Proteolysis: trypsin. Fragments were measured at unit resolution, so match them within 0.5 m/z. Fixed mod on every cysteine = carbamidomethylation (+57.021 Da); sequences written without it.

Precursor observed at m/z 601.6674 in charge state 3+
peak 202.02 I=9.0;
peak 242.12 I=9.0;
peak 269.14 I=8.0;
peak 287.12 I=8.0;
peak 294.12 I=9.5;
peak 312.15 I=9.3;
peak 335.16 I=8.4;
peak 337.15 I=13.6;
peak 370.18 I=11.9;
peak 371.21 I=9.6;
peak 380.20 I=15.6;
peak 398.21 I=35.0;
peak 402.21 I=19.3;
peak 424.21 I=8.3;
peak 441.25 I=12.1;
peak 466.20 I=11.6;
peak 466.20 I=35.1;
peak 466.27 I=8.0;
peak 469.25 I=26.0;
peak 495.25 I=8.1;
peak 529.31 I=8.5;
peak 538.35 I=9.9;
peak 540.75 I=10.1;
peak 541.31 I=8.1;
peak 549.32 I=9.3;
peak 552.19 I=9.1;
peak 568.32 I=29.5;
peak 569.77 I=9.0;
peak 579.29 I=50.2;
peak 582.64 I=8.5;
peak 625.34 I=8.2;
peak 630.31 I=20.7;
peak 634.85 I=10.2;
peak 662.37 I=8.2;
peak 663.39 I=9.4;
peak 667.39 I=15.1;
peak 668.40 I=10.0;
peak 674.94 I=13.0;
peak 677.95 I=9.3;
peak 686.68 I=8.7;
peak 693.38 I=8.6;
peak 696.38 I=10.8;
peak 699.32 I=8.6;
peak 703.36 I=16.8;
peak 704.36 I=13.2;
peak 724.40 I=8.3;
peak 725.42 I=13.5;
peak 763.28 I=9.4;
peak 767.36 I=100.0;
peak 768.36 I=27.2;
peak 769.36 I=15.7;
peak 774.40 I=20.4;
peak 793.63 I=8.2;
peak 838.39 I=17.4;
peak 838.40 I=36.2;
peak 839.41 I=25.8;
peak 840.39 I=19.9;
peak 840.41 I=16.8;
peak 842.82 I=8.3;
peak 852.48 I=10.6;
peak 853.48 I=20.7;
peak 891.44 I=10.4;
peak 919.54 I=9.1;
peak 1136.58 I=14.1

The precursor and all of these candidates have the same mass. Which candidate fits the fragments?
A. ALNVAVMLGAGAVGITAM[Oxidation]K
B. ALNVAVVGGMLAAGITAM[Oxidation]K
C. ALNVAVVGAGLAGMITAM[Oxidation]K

C (ALNVAVVGAGLAGMITAM[Oxidation]K). Matched fragment ions of the b and y series: 9 for A, 12 for B and 14 for C.

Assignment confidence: very high
Peak labels: [(294.12, "y2"), (370.18, "a4"), (380.20, "b4-H2O"), (398.21, "b4 or b9++"), (441.25, "a5"), (466.20, "y4"), (469.25, "b5"), (540.75, "y11++"), (568.32, "b6"), (579.29, "y5"), (667.39, "b7"), (696.38, "a8"), (703.36, "y15++"), (724.40, "b8"), (767.36, "y7"), (768.36, "y7 iso1"), (838.40, "y8"), (852.48, "b10"), (1136.58, "y12")]